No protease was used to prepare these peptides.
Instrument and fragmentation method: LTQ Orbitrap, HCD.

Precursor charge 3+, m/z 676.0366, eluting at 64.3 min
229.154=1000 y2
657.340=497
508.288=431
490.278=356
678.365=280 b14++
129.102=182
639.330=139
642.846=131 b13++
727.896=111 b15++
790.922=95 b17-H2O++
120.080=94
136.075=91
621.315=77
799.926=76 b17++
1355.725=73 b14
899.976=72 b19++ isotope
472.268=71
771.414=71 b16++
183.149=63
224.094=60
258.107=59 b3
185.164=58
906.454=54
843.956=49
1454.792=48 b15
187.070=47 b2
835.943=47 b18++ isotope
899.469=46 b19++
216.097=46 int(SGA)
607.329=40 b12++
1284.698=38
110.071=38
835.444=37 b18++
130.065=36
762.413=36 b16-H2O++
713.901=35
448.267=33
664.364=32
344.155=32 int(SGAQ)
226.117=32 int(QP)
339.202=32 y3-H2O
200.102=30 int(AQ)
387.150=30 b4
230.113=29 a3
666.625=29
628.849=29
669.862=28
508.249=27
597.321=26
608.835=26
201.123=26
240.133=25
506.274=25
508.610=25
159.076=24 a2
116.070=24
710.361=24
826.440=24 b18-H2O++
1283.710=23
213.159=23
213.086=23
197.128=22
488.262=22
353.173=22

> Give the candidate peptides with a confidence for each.
DAAEKGVRTLTAAAVSGAQPI
ID confidence: secure, 99%

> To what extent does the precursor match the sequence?
m/z (calc) = 676.0358; error = +1.2 ppm.